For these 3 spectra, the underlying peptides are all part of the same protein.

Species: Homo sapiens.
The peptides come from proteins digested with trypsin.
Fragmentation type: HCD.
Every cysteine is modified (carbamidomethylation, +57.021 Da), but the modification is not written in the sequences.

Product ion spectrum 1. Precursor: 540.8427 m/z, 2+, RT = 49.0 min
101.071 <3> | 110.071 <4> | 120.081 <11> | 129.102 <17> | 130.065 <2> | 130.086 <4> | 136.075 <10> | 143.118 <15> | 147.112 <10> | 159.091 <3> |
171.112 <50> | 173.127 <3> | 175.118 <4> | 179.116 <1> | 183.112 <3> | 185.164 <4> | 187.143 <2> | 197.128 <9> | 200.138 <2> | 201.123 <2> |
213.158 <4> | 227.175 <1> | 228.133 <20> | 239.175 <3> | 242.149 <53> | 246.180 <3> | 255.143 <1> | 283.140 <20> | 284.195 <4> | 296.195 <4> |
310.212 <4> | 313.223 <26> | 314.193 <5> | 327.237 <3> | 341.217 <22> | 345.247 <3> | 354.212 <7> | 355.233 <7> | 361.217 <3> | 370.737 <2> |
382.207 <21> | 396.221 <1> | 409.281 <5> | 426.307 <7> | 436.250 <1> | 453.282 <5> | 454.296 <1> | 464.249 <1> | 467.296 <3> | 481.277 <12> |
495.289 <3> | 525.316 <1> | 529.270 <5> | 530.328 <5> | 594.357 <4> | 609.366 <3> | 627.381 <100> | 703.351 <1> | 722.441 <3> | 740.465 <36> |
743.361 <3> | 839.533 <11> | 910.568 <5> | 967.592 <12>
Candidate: LGAVLPGQVVK [high, 99%]
Peak identities: {"101.071": "immonium Q", "129.102": "y1-H2O", "130.086": "y1-NH3", "143.118": "a2", "147.112": "y1", "171.112": "b2", "185.164": "int VL-CO", "200.138": "int QV-CO", "213.158": "int VL", "228.133": "int QV", "242.149": "b3", "246.180": "y2", "283.140": "int PGQ", "284.195": "int AVL", "310.212": "int VLP", "313.223": "a4", "314.193": "y6 2+", "327.237": "y3-H2O", "341.217": "b4", "345.247": "y3", "370.737": "y7 2+", "382.207": "int PGQV", "396.221": "int LPGQ", "426.307": "a5", "454.296": "b5", "481.277": "int PGQVV", "530.328": "y5", "627.381": "y6", "740.465": "y7", "839.533": "y8", "910.568": "y9", "967.592": "y10"}

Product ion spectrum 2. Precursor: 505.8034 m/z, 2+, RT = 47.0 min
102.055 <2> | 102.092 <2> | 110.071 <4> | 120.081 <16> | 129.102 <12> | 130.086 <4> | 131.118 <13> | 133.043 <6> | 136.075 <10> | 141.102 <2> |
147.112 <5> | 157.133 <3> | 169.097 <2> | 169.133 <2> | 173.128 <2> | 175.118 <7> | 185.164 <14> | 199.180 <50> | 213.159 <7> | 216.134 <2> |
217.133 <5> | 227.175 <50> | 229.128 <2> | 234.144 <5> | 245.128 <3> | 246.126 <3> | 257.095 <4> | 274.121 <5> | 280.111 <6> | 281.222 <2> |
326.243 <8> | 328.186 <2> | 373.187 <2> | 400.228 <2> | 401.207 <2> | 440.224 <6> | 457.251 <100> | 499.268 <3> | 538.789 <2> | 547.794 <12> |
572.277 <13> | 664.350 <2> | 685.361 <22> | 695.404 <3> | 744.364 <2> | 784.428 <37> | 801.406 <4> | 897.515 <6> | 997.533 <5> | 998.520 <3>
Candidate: ILVLDPANR [high, 99%]
Peak identities: {"141.102": "int PA-CO", "169.097": "int PA", "175.118": "y1", "185.164": "int LV-CO", "199.180": "a2", "213.159": "int LV", "227.175": "b2", "229.128": "y4 2+", "326.243": "b3", "328.186": "int VLD", "440.224": "y4-NH3", "457.251": "y4", "572.277": "y5", "685.361": "y6", "784.428": "y7", "897.515": "y8"}

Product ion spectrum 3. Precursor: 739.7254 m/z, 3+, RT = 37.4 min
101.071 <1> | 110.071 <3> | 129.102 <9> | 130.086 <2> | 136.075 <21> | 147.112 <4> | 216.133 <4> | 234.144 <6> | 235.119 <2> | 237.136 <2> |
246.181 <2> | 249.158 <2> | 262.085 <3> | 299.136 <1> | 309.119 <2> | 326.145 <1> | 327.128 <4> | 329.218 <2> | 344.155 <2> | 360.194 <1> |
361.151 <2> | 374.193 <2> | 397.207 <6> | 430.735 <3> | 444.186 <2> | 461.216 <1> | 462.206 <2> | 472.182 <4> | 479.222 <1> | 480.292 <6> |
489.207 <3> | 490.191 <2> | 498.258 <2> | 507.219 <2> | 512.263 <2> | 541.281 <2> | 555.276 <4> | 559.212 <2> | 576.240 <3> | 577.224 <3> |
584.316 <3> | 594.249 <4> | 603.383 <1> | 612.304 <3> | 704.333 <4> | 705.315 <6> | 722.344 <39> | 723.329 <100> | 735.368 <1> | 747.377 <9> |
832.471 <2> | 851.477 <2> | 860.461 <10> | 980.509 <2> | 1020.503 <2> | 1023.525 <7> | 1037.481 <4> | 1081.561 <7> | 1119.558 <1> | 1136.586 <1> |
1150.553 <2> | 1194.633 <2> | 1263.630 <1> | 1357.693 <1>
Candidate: GRPTTAYIYITEENKPHVK [high, 99%]
Peak identities: {"110.071": "immonium H", "129.102": "y1-H2O", "130.086": "y1-NH3", "136.075": "immonium Y", "147.112": "y1", "246.181": "y2", "374.193": "b7 2+", "430.735": "b8 2+", "480.292": "y4", "512.263": "b9 2+", "541.281": "y9 2+", "584.316": "b6", "747.377": "b7", "832.471": "a8", "851.477": "y7", "860.461": "b8", "980.509": "y8", "1023.525": "b9", "1081.561": "y9", "1194.633": "y10", "1357.693": "y11"}

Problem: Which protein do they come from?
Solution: Hydrocephalus-inducing protein homolog (HYDIN, Q4G0P3).